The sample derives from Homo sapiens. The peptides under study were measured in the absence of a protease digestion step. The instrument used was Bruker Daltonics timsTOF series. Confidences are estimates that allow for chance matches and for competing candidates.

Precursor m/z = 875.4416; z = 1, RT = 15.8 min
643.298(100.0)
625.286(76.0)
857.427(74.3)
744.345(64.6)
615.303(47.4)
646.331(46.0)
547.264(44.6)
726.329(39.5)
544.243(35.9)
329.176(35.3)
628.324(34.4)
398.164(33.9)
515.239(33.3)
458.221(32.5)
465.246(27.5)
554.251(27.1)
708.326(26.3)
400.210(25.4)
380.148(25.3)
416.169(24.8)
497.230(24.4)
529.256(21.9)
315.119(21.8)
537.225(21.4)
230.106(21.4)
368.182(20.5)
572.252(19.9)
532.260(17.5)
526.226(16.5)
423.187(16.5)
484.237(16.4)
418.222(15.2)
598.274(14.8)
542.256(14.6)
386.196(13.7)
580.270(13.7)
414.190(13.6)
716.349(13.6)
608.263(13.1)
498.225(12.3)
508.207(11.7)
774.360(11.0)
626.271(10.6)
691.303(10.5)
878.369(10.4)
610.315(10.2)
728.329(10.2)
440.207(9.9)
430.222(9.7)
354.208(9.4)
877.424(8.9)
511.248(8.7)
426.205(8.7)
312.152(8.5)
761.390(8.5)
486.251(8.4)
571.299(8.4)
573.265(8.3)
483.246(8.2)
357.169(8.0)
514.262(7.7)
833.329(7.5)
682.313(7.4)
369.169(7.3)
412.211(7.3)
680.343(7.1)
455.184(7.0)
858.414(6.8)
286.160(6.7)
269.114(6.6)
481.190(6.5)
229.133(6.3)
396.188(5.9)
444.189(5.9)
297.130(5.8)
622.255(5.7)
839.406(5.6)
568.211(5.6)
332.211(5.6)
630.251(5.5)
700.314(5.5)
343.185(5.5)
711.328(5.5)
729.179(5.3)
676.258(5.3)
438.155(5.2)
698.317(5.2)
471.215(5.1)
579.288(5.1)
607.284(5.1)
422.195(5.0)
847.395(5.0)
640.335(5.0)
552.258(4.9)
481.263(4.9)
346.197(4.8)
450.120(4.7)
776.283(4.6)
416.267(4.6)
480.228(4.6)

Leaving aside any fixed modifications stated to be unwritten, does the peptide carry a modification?
The answer is no.

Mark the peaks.
418.222 y5, 547.264 y6, 646.331 y7, 230.106 b2, 329.176 b3, 458.221 b4, 515.239 b5, 572.252 b6, 643.298 b7, 744.345 b8, 343.185 y4-H2O, 400.210 y5-H2O, 529.256 y6-H2O, 628.324 y7-H2O, 440.207 b4-H2O, 497.230 b5-H2O, 498.225 b5-NH3, 554.251 b6-H2O, 625.286 b7-H2O, 626.271 b7-NH3, 726.329 b8-H2O, 430.222 a4, 615.303 a7, 716.349 a8, 857.427 p-H2O, 858.414 p-NH3, 357.169 int(QVE), 414.190 int(QVEG), 573.265 b6 M+1

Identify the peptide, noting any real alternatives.
1. TQVEGGATL	secure, 99%